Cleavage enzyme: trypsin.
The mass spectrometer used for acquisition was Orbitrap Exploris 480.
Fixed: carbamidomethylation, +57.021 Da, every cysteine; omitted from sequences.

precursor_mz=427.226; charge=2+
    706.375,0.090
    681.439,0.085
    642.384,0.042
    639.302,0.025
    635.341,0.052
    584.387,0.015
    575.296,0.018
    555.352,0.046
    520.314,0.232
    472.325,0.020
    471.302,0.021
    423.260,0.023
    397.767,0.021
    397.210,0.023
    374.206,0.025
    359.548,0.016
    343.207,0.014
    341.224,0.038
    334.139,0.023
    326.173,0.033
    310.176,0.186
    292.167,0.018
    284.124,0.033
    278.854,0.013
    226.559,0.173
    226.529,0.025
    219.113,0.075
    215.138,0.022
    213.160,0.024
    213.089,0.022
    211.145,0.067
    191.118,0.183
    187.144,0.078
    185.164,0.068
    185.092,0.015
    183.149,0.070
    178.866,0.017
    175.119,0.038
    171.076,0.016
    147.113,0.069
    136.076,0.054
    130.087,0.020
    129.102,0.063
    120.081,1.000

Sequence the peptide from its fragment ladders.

With a charge of 2+, the precursor at m/z 427.226 amounts to 852.437 Da as a neutral molecule.

y ions in order from the C-terminus, measured from water plus a proton (19.018):
y1 147.113: +128.095 = K
y2 310.176: +163.063 = Y
y3 423.260: +113.084 = L/I
y4 520.314: +97.054 = P
y5 635.341: +115.027 = D
y6 706.375: +71.034 = A
From the final y ion to the full peptide (MH+): 147.07 = F

b ladder, starting at 1.007 for a proton, read from the N-terminus:
b2 219.113: +218.106 = a mass that would fit A + F
b3 334.139: +115.026 = D

For the matched peptide, FADPIYK, the calculated mass is 852.438 Da. The steps do not tell L from I, so the letters chosen there are not shown by the ladders.

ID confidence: 0.99
Peak assignments:
120.081	imm F
129.102	y1-H2O
130.087	y1-NH3
136.076	imm Y
147.113	y1
183.149	internal-PI-CO
185.092	internal-DP-CO
191.118	a2
211.145	internal-PI
213.089	internal-DP
219.113	b2
284.124	internal-ADP
292.167	y2-H2O
310.176	y2
326.173	internal-DPI
334.139	b3
374.206	internal-PIY
397.210	internal-ADPI
423.260	y3
520.314	y4
635.341	y5
706.375	y6